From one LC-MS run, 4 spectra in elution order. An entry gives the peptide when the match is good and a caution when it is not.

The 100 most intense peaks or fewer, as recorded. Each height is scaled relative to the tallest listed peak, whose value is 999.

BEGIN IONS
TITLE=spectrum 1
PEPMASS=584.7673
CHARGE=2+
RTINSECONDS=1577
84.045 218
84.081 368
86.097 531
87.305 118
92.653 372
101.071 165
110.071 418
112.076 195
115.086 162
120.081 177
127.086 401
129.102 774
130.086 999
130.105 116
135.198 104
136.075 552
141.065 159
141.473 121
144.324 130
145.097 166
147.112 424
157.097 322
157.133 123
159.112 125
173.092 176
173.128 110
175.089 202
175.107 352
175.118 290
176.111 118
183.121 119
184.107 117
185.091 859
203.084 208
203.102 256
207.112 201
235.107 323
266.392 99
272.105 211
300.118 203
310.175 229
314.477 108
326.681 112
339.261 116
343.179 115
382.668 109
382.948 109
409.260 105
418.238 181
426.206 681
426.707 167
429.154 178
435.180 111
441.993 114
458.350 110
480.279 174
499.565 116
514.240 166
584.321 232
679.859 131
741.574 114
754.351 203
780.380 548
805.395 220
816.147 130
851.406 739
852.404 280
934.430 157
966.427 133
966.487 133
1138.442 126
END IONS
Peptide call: TTDPC[+57.0215]NGIYK
Chance of being right: 0.99
Chemical formula: C49H77N13O18S
Intensity explained: 48%
Order not shown by the fragments: C5-N6, G7-I8
Peak assignments: 84.081 = imm. K-NH3, 86.097 = imm. L/I, 129.102 = y1-H2O+, 130.086 = y1-NH3+, 130.105 = y1-H2O+ isotope, 136.075 = imm. Y, 147.112 = y1+, 175.107 = a2+, 176.111 = a2+ isotope, 185.091 = b2-H2O+, 203.102 = b2+, 300.118 = b3-H2O+, 310.175 = y2+, 426.206 = y7++, 426.707 = y7++ isotope, 429.154 = internal PC[+57.0215]NG, 480.279 = y4+, 754.351 = y6+, 851.406 = y7+, 852.404 = y7+ isotope, 966.427 = y8+

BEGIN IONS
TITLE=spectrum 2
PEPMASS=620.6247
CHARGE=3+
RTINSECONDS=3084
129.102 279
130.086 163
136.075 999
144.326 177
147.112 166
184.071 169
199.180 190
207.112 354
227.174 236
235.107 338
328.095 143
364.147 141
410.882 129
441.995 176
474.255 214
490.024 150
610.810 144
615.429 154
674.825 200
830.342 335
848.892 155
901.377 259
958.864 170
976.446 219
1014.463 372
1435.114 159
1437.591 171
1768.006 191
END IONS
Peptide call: YAEMQQSVGRYGDDLK
Chance of being right: 0.90
Chemical formula: C79H122N22O28S
Intensity explained: 45%
Order not shown by the fragments: M4-L15
Peak assignments: 129.102 = y1-H2O+, 130.086 = y1-NH3+, 136.075 = imm. Y, 147.112 = y1+, 207.112 = a2+, 235.107 = b2+, 364.147 = b3+, 610.810 = y11-NH3++, 674.825 = y12-NH3++, 848.892 = y15++

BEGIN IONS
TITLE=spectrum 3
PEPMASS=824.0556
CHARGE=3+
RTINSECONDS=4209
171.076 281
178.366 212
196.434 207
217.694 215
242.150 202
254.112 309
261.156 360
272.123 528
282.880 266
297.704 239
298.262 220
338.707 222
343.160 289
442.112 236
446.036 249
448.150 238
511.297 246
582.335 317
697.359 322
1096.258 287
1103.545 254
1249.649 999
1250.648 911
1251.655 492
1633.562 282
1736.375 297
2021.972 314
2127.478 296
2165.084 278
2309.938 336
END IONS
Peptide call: STTAADATC[+57.0215]DINPDLQVDAHLNK
Chance of being right: 0.60
Other possibilities: other, 0.40
Peak assignments: 171.076 = b2-H2O+, 261.156 = y2+, 272.123 = b3-H2O+, 343.160 = b4-H2O+, 448.150 = internal DATC[+57.0215], 511.297 = y4+, 582.335 = y5+, 697.359 = y6+, 1249.649 = y11+, 1250.648 = y11+ isotope, 1251.655 = y11+ 2nd isotope

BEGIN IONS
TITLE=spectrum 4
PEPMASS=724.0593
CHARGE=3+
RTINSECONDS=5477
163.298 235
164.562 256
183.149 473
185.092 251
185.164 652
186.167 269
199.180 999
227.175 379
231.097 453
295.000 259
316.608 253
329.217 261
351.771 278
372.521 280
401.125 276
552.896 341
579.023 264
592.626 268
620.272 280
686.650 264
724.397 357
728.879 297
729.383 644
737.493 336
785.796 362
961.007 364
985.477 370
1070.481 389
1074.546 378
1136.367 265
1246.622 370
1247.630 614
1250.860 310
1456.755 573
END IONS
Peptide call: ILTESGLPITAAENLDDAAKK
Chance of being right: 0.60
Other possibilities: other, 0.40
Peak assignments: 199.180 = a2+, 227.175 = b2+, 329.217 = y3-NH3+, 728.879 = y14++, 985.477 = y9-H2O+, 1074.546 = y10+, 1246.622 = y12+, 1456.755 = y14+

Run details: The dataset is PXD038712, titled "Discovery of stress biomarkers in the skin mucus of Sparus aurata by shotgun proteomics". Organism: Sparus aurata. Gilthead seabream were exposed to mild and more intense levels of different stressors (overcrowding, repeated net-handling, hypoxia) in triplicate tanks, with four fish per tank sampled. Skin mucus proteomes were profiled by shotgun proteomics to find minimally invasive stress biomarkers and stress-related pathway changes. Experimental condition: material: skin mucus; treatment: hypoxia. Digestion protease: trypsin. Measurements were performed with Q Exactive as the instrument.